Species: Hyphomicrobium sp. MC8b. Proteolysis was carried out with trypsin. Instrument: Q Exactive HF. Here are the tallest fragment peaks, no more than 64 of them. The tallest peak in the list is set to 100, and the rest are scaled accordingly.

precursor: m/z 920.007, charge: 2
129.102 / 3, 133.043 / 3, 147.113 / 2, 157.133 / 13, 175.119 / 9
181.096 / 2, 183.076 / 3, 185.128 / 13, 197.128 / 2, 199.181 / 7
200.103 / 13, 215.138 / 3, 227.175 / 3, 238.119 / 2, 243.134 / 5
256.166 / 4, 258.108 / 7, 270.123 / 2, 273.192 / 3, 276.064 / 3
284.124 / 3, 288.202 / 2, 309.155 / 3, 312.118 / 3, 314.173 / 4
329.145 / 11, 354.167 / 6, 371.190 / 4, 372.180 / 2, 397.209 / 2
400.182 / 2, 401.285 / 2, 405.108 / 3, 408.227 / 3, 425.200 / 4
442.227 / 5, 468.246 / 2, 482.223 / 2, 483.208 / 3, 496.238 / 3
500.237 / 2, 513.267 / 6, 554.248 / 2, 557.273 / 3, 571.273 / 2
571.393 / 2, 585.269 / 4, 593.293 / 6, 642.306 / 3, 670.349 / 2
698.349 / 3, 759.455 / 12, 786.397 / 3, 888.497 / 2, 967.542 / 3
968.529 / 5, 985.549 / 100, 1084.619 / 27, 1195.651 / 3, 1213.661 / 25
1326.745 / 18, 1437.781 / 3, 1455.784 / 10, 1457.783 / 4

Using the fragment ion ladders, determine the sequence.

The precursor sits at m/z 920.007 with charge 2+, so the neutral mass is 1837.999 Da.

The y ladder begins at 19.018 (water plus a proton) and is read from the C-terminus:
y1 175.119: +156.101 = R
y2 288.202: +113.083 = L/I
y3 401.285: +113.083 = L/I
y5 571.393: +170.108 = possibly A + V, or G + L/I
y7 759.455: +188.062 = possibly G + M, or S + T
y8 888.497: +129.042 = E
y9 985.549: +97.052 = P
y10 1084.619: +99.070 = V
y11 1213.661: +129.042 = E
y12 1326.745: +113.084 = L/I
y13 1455.784: +129.039 = E
Difference between MH+ and the last y ion: 383.22 = a gap, left open

b series | from N-terminus | start H+ (1.007):
b2 185.128: +184.121 = possibly A + L/I
b3 256.166: +71.038 = A
b5 513.267: +257.101 = possibly A + W, or C(+57.02) + P, or E + Q

Between the cleavages of b 256.166 and y 1455.784, by the precursor mass: 128.06 = Q

What the steps support is <gap 184.121>AQELEVPE<gap 188.062><gap 170.108>LLR; they leave the rest open. L stands for leucine or isoleucine, which have the same mass.

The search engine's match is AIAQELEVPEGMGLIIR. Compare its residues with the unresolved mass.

184.121 = AI (calculated 184.121)
188.062 = GM (calculated 188.062)
170.108 = GL (calculated 170.106)
Whole peptide: calculated 1837.997 Da, measured 1837.999.

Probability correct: 0.99
Peak assignments:
- 985.549: y9+
- 1084.619: y10+
- 1213.661: y11+
- 1326.745: y12+
- 200.103: internal AQ
- 185.128: b2+
- 157.133: a2+
- 759.455: y7+
- 329.145: internal AQE
- 1455.784: y13+
- 175.119: y1+
- 199.181: internal LI-CO
- 258.108: internal QE
- 513.267: b5+
- 968.529: y9-NH3+
- 243.134: internal EL
- 442.227: internal IAQE
- 585.269: internal PEGMGL
- 371.190: internal QEL
- 256.166: b3+
- 1195.651: y11-H2O+
- 227.175: internal LI
- 284.124: internal PEG
- 967.542: y9-H2O+
- 215.138: internal EL-CO
- 496.238: b5-NH3+
- 1437.781: y13-H2O+
- 500.237: internal QELE
- 888.497: y8+
- 288.202: y2+
- 197.128: internal VP
- 401.285: y3+
- 571.393: y5+